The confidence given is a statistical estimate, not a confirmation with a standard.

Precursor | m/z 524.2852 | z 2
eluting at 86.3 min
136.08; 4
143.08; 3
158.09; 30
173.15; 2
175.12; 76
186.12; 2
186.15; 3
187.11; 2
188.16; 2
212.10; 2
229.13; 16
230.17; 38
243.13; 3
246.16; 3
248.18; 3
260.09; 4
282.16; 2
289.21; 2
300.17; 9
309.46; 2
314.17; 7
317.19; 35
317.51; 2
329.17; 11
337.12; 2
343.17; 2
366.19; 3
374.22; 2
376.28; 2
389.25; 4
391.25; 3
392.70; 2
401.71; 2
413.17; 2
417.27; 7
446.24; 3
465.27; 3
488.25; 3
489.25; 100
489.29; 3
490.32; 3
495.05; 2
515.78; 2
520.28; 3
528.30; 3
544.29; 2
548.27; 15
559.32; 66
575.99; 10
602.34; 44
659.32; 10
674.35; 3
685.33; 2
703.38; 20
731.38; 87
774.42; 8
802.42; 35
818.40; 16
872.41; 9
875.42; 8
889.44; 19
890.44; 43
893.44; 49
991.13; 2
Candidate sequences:
  (tmt)-SGDLEAAR [99%]
PTMs: a TMT 6/10/11-plex tag on the N-terminus
Formula: C40[13C]4H75N12[15N]O16
Theoretical neutral mass: 1046.5559 Da
Precursor mass error: -0.1 ppm
Intensity explained: 69%
Protein: E3 ubiquitin-protein ligase DTX3L (DTX3L, Q8TDB6)
Protein positions: 284-291
Protein's organism: Homo sapiens
Residues whose order the peaks leave open: none
Explained peaks:
m/z 175.12: y1
m/z 246.16: y2
m/z 317.19: y3
m/z 446.24: y4
m/z 559.32: y5
m/z 674.35: y6
m/z 366.19: y7(2+)
m/z 374.22: b2
m/z 489.25: b3
m/z 602.34: b4
m/z 731.38: b5
m/z 802.42: b6
m/z 158.09: y1-NH3
m/z 229.13: y2-NH3
m/z 300.17: y3-NH3
m/z 289.21: a1
m/z 703.38: a5
m/z 774.42: a6
m/z 143.08: internal AA
m/z 243.13: internal LE
m/z 314.17: internal LEA
m/z 230.17: cleaved tag

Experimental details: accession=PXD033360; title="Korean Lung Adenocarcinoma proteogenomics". The origin of the sample is Homo sapiens. Recorded for this sample: material: lung tissue; clinical group: never-smoker lung adenocarcinoma without EGFR or ALK alteration; extract: tryptic peptides, high-pH reversed-phase fraction, global proteome; fraction: 10. Proteins were proteolysed with trypsin. The fragmentation method was HCD, and the measurements were made on Q Exactive.